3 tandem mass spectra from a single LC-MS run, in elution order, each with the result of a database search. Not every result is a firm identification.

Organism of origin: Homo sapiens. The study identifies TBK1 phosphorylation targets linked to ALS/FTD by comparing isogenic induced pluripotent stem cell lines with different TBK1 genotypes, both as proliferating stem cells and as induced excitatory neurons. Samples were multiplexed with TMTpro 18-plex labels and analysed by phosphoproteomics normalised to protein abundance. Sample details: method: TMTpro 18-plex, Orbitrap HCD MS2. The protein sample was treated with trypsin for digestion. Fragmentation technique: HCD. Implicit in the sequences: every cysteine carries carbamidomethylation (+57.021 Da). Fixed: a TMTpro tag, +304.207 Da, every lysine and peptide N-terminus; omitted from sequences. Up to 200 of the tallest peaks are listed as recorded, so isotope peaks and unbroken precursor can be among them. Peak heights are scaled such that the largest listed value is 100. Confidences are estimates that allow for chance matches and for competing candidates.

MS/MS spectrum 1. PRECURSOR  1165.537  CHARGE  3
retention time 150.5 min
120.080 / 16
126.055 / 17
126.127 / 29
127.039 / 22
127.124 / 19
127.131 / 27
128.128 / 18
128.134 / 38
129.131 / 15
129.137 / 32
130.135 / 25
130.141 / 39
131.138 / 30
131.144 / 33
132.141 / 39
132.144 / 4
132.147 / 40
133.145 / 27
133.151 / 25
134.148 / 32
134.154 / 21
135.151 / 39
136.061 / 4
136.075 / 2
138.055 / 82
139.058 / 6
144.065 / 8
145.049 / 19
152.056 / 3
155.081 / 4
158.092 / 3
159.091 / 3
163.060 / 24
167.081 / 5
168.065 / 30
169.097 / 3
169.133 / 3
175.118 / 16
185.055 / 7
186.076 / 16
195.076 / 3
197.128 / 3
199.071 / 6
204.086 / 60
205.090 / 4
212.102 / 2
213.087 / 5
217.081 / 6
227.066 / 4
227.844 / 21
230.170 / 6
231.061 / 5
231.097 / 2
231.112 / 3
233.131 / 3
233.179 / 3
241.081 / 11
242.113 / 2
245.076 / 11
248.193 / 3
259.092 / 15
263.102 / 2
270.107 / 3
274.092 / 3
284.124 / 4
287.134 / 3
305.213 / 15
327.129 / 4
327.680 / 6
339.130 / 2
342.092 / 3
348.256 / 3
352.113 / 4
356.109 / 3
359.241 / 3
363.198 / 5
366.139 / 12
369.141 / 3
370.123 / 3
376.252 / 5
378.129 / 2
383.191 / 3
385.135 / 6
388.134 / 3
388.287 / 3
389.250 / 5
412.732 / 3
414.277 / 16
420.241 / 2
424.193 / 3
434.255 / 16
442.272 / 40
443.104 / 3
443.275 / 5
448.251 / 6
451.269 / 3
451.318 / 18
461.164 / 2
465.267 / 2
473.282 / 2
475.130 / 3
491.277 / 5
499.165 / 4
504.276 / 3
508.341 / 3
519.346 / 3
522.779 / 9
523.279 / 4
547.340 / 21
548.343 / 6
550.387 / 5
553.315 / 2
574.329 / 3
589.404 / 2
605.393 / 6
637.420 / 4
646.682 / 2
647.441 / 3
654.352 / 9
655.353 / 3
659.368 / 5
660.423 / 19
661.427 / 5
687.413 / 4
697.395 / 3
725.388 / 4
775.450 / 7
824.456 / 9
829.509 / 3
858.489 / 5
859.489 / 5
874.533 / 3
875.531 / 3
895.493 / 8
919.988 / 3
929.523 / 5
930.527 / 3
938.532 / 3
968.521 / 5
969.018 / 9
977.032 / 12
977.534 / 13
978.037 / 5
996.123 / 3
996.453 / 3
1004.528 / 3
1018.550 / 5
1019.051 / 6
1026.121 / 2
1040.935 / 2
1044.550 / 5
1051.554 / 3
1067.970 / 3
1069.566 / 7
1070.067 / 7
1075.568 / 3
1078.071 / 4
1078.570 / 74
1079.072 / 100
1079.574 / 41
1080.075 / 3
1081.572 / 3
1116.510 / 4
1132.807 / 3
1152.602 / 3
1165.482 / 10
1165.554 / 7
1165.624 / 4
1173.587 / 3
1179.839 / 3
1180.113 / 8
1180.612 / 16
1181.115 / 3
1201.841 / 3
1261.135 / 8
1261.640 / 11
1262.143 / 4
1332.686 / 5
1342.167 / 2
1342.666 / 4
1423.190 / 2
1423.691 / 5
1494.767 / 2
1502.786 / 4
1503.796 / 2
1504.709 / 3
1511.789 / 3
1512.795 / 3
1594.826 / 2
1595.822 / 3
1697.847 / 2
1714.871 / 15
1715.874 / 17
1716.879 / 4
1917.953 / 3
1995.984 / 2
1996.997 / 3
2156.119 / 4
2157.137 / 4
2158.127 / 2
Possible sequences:
1) HPDAVAWAN[+1540.5285]LTNAIR picked at isotope +1 (0.90)
Peaks accounted for:
175.118: y1 +R
687.413: y6
1511.789: y14
442.272: b1 +H
654.352: b3 +PD
327.680: b3++
725.388: b4 +A
363.198: b4++
824.456: b5 +V
895.493: b6 +A
448.251: b6++
1152.602: b8 +WA
414.277: a1
697.395: a4
138.055: HexNAc fragment
144.065: HexNAc fragment
168.065: HexNAc-2H2O
186.076: HexNAc-H2O
204.086: HexNAc
366.139: HexHexNAc
977.032: Y0++
1078.570: Y1++
1180.113: Y2++
1261.135: Y3++
2156.119: Y1
213.087: internal PD
284.124: internal PDA
287.134: internal TNA
383.191: internal PDAV
305.213: tag ion
126.127: reporter ion
127.124: reporter ion
127.131: reporter ion
128.128: reporter ion
128.134: reporter ion
129.131: reporter ion
129.137: reporter ion
130.135: reporter ion
130.141: reporter ion
131.138: reporter ion
131.144: reporter ion
132.141: reporter ion
132.144: reporter ion
132.147: reporter ion
133.145: reporter ion
133.151: reporter ion
134.148: reporter ion
134.154: reporter ion
135.151: reporter ion
139.058: HexNAc fragment isotope
205.090: HexNAc isotope
443.275: b1 isotope
655.353: b3 isotope
977.534: Y0++ isotope
978.037: Y0++ 2nd isotope
1079.072: Y1++ isotope
1079.574: Y1++ 2nd isotope
1080.075: Y1++ 3rd isotope
1180.612: Y2++ isotope
1181.115: Y2++ 2nd isotope
1261.640: Y3++ isotope
1262.143: Y3++ 2nd isotope
1512.795: y14 isotope
2157.137: Y1 isotope
2158.127: Y1 2nd isotope

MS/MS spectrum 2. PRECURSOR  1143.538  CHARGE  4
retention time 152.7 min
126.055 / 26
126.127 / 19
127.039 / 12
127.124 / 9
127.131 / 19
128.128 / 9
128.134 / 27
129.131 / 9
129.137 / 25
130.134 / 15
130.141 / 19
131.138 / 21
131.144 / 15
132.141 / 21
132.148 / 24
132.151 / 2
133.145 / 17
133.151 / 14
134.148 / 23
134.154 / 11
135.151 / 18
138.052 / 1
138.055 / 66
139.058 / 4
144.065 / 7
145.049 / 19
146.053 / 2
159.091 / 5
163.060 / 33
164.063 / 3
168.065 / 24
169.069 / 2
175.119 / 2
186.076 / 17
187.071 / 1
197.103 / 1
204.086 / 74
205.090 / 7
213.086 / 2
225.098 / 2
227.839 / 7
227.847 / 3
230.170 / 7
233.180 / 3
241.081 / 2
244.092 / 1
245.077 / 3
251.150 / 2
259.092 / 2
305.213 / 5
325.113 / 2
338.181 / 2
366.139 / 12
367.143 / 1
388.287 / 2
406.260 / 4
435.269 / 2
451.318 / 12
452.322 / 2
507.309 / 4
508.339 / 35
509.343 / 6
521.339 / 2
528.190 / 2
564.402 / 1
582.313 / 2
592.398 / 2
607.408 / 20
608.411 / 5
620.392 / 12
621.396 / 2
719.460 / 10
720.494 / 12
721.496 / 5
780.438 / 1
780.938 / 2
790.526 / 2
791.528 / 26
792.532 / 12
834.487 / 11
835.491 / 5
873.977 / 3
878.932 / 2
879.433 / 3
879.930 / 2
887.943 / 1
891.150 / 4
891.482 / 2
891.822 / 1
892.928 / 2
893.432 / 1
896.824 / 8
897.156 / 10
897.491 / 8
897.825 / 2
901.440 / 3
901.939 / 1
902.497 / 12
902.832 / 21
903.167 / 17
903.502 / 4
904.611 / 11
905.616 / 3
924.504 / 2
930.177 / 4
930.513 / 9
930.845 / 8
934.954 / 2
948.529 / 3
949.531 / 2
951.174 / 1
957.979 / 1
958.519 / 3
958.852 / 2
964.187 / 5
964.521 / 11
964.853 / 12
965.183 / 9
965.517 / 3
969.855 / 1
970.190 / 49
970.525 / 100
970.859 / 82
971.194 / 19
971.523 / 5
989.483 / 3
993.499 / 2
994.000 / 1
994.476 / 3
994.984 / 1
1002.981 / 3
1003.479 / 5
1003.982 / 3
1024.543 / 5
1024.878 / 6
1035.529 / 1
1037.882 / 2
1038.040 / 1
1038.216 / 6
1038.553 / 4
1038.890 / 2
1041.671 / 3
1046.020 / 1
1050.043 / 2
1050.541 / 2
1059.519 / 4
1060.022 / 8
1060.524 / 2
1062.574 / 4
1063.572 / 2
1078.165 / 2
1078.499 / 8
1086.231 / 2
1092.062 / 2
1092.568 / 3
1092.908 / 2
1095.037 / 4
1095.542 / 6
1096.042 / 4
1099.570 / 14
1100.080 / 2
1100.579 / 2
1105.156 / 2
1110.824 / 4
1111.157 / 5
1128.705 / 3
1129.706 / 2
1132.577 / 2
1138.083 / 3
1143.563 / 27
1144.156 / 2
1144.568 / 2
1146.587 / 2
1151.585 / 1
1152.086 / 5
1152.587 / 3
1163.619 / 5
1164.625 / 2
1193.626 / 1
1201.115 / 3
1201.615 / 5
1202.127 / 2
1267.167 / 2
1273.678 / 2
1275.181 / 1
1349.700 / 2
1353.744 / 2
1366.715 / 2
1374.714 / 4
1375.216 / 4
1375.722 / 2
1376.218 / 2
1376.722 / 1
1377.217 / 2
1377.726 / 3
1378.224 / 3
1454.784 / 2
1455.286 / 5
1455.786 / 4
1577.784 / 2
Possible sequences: unknown

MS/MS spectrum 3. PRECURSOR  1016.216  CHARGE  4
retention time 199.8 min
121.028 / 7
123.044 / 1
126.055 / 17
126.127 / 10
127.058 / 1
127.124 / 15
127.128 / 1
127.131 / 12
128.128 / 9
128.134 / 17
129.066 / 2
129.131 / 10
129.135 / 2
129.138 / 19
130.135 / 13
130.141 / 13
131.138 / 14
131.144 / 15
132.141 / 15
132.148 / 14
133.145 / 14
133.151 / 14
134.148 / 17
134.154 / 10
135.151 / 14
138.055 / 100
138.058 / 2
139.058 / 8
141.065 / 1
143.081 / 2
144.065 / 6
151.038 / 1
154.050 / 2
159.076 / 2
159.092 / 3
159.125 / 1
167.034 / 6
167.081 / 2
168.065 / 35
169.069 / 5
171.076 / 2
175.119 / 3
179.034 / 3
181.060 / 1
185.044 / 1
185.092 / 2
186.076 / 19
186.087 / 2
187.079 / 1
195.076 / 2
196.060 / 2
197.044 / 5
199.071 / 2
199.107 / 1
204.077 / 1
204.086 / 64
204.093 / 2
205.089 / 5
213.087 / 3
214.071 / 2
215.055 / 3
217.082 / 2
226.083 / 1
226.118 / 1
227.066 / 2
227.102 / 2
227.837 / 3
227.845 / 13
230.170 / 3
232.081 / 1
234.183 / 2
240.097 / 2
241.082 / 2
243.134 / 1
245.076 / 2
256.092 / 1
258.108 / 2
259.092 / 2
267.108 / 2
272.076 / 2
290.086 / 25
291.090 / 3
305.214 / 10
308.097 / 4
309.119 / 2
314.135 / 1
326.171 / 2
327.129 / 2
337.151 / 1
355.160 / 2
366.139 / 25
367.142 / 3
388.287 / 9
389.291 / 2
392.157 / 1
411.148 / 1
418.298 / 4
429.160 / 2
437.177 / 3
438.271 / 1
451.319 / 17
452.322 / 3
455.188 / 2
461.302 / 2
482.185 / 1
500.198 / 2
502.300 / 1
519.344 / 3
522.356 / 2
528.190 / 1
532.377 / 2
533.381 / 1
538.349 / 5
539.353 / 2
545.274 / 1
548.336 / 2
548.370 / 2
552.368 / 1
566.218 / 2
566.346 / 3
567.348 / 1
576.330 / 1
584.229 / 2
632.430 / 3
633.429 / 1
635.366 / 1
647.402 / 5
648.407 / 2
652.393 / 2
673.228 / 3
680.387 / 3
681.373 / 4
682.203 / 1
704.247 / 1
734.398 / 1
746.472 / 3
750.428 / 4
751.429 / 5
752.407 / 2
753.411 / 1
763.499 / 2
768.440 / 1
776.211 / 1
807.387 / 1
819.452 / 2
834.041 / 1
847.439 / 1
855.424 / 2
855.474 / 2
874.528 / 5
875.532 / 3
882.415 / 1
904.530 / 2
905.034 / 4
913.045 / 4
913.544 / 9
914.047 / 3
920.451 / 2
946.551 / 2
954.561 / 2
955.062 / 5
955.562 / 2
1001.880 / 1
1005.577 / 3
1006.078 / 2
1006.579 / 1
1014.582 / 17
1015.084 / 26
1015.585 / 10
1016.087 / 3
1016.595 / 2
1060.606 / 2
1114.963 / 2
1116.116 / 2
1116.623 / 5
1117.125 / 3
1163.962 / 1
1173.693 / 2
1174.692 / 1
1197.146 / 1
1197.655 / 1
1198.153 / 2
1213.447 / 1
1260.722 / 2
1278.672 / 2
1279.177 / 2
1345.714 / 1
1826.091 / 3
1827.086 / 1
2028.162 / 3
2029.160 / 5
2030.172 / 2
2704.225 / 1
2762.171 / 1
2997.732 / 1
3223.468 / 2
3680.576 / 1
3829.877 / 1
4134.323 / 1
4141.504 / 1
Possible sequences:
1) LTINQWISN[+2236.7623]K (0.90)
Peaks accounted for:
451.319: y1 +K
652.393: y3 +SN
418.298: b1 +L
519.344: b2 +T
632.430: b3 +I
746.472: b4 +N
874.528: b5 +Q
1060.606: b6 +W
1173.693: b7 +I
1260.722: b8 +S
548.336: y2-NH3
138.055: HexNAc fragment
144.065: HexNAc fragment
168.065: HexNAc-2H2O
186.076: HexNAc-H2O
204.086: HexNAc
290.086: NeuGc-H2O
308.097: NeuGc
366.139: HexHexNAc
913.045: Y0++
1014.582: Y1++
1116.116: Y2++
2028.162: Y1
159.092: imm. W
305.214: tag ion
126.127: reporter ion
127.124: reporter ion
127.128: reporter ion
127.131: reporter ion
128.128: reporter ion
128.134: reporter ion
129.131: reporter ion
129.135: reporter ion
129.138: reporter ion
130.135: reporter ion
130.141: reporter ion
131.138: reporter ion
131.144: reporter ion
132.141: reporter ion
132.148: reporter ion
133.145: reporter ion
133.151: reporter ion
134.148: reporter ion
134.154: reporter ion
135.151: reporter ion
139.058: HexNAc fragment isotope
169.069: HexNAc-2H2O isotope
187.079: HexNAc-H2O isotope
205.089: HexNAc isotope
291.090: NeuGc-H2O isotope
367.142: HexHexNAc isotope
452.322: y1 isotope
633.429: b3 isotope
875.532: b5 isotope
913.544: Y0++ isotope
914.047: Y0++ 2nd isotope
1015.084: Y1++ isotope
1015.585: Y1++ 2nd isotope
1016.087: Y1++ 3rd isotope
1116.623: Y2++ isotope
1117.125: Y2++ 2nd isotope
1174.692: b7 isotope
2029.160: Y1 isotope
2030.172: Y1 2nd isotope